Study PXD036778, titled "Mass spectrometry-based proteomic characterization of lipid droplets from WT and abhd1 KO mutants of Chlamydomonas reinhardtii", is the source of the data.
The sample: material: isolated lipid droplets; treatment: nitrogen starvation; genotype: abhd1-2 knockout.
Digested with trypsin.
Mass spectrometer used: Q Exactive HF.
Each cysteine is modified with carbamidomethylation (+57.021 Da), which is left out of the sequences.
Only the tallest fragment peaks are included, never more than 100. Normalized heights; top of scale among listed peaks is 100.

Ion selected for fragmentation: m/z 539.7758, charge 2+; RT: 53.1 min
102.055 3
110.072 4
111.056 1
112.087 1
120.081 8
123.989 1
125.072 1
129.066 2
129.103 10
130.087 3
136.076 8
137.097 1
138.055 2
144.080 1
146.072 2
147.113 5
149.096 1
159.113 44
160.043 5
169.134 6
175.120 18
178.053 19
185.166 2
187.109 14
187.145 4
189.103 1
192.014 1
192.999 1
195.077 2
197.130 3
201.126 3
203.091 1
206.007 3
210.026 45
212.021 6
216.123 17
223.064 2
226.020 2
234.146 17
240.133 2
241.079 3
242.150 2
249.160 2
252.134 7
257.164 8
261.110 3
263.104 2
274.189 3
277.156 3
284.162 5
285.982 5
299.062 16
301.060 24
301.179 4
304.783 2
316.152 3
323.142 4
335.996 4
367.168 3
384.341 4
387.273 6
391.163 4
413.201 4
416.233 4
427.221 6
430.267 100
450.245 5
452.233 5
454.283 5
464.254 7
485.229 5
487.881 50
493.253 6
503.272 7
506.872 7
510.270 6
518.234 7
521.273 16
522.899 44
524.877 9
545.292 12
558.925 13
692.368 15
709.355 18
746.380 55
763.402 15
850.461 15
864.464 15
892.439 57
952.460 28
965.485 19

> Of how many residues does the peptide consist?
Peptide length = 10 residues.

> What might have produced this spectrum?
{"SVEAFDPVSK": "firm"}

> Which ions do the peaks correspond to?
430.267 is y4, 892.439 is y8, 746.380 is y7-NH3, 159.113 is a2, 234.146 is y2, 763.402 is y7, 692.368 is y6, 187.109 is b2, 545.292 is y5, 129.103 is y1-H2O, 120.081 is immonium F, 284.162 is int PVS, 147.113 is y1, 130.087 is y1-NH3, 316.152 is b3, 102.055 is immonium E

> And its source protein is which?
Kelch repeat protein (CHLRE_03g192350v5, A8IWE8), residues 310 to 319.

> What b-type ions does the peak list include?
b2 and b3.